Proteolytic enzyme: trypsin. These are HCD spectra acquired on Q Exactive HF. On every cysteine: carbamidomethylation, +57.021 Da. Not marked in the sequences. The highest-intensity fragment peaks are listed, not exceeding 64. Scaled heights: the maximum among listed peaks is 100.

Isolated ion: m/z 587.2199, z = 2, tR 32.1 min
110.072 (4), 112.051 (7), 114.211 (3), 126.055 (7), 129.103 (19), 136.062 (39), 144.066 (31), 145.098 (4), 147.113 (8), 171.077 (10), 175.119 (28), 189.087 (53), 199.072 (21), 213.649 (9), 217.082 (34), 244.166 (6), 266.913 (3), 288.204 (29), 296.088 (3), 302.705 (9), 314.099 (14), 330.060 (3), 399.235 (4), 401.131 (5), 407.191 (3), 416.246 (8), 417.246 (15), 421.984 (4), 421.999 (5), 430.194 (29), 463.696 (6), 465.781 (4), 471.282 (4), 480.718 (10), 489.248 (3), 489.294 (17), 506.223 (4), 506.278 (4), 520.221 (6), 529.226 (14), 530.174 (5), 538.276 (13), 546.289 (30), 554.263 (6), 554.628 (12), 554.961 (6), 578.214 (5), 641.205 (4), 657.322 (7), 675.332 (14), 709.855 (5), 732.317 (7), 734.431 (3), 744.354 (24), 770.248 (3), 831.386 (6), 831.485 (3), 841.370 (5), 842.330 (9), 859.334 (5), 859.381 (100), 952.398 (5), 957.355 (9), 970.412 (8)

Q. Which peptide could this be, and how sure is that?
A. DTDS(+79.97)EEEIR
Probability: 99%
Other candidates: none

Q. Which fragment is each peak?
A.
175.119: y1
189.087: a2
199.072: b2-H2O
217.082: b2
288.204: y2
314.099: b3-H2O
399.235: y3-H2O
401.131: b4-H3PO4
417.246: y3
430.194: y7-H3PO4²⁺
480.718: y8-H3PO4²⁺
530.174: b5-H3PO4
546.289: y4
578.214: prec-H2O²⁺
657.322: y5-H2O
675.332: y5
744.354: y6-H3PO4
842.330: y6
859.381: y7-H3PO4
957.355: y7

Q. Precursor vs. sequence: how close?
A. Theoretical m/z 587.2190; mass error +1.5 ppm.

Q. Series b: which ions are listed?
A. b2.

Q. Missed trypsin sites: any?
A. It has none.

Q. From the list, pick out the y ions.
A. y1, y2, y3, y4, y5, y6 and y7.